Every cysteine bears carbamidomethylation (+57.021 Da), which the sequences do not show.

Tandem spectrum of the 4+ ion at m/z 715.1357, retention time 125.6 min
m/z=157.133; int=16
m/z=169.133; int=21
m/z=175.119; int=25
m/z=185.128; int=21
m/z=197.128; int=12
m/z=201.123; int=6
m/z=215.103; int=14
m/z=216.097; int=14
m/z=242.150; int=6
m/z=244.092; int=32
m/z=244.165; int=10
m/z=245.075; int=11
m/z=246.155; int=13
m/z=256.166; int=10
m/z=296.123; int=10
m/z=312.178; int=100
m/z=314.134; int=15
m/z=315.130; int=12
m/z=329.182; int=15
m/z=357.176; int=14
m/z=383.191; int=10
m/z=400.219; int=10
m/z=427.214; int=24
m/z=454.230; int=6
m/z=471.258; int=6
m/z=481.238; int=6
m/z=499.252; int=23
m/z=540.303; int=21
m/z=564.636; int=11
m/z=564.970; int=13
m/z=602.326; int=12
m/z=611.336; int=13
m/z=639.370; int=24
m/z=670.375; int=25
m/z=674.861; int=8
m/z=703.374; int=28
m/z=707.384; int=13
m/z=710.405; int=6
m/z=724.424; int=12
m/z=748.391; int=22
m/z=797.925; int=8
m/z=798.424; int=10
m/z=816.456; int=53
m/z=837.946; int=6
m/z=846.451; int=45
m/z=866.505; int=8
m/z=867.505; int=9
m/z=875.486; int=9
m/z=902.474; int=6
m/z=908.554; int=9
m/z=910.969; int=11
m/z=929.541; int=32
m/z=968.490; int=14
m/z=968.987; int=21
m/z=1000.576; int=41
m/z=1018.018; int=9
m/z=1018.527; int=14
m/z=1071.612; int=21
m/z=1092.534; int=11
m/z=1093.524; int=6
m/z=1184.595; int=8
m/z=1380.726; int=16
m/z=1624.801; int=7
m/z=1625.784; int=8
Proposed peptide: LAPSELLVVDEPVFQQLRPLADDHR (0.99)
Modifications: none
Molecular formula: C128H205N35O39
Calculated monoisotopic mass: 2856.5134 Da
Intensity explained: 43%
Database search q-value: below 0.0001
Annotation: 312.18 = y2 | 846.45 = y14++ | 175.12 = y1 | 639.37 = internal PSELLV | 748.39 = y12++ | 540.30 = internal PSELL | 185.13 = b2 | 968.99 = y16++ 13C | 157.13 = a2 | 314.13 = internal PSE | 968.49 = y16++ | 1018.53 = y17++ 13C | 564.97 = y14+++ 13C | 611.34 = b6 | 724.42 = b7 | 910.97 = y15++ | 564.64 = y14+++ | 798.42 = y13++ 13C | 296.12 = internal PSE-H2O | 1018.02 = y17++ | 797.93 = y13++ | 674.86 = y11++ | 837.95 = y14-NH3++

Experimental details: Species listed for the study: Alteromonas macleodii and Ruegeria pomeroyi DSS-3. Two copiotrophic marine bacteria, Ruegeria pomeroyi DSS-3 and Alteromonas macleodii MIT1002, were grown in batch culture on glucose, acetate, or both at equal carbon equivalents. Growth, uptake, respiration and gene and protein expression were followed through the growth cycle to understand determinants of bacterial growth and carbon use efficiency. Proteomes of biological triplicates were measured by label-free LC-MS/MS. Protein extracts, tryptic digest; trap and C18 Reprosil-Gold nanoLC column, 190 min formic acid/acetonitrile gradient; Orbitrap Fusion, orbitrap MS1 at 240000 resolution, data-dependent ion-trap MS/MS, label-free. Cleavage enzyme: trypsin. The mass spectrometer used for acquisition was Orbitrap Fusion.